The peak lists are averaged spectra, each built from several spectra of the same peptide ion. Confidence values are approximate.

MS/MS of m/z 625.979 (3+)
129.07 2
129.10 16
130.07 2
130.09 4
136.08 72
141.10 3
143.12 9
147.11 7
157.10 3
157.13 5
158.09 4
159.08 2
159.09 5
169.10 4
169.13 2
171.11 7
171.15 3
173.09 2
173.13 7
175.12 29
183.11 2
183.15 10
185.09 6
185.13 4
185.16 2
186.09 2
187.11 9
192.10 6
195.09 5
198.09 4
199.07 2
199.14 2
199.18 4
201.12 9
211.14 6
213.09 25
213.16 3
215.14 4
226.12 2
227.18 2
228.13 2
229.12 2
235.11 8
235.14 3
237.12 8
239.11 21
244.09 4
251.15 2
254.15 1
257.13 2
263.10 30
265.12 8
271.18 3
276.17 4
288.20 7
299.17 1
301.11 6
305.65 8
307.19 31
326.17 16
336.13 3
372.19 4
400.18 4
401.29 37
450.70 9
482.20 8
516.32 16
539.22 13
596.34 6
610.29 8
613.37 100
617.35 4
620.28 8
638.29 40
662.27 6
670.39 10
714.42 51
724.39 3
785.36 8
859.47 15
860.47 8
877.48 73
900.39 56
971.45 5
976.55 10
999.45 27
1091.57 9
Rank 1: THNQ(deam)GVFDVYTPDILR
Conf.: 65%
Not ruled out: THN(deam)QGVFDVYTPDILR, probability 30%
Protein match: Formate acetyltransferase 1 (pflB, P09373)
Position in protein: 144-159
Fragment assignments for the first candidate: {"int GV-CO": 129.10, "Imm-Y": 136.08, "int GV": 157.10, "y1-NH3": 158.09, "y1": 175.12, "int PD-CO": 185.09, "int IL-CO": 199.18, "int DI-CO": 201.12, "int PD": 213.09, "int IL": 227.18, "int DI": 229.12, "int FD-CO": 235.11, "int YT-CO": 237.12, "b2": 239.11, "int NQ(deam)": 244.09, "int FD": 263.10, "int YT": 265.12, "y2-NH3": 271.18, "y2": 288.20, "int NQ(deam)G": 301.11, "y5++": 307.19, "int PDI": 326.17, "b3-NH3": 336.13, "int NQ(deam)GV": 400.18, "y3": 401.29, "b8++": 450.70, "b4": 482.20, "y4": 516.32, "b5": 539.22, "y5-NH3": 596.34, "a6": 610.29, "y5": 613.37, "b6-H2O": 620.28, "b6": 638.29, "y6": 714.42, "b7": 785.36, "y7-H2O": 859.47, "y7-H2O isotope": 860.47, "y7": 877.48, "b8": 900.39, "a9": 971.45, "y8": 976.55, "b9": 999.45, "y9": 1091.57}

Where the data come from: The biological source of the sample is Escherichia coli. The data were collected using HCD fragmentation.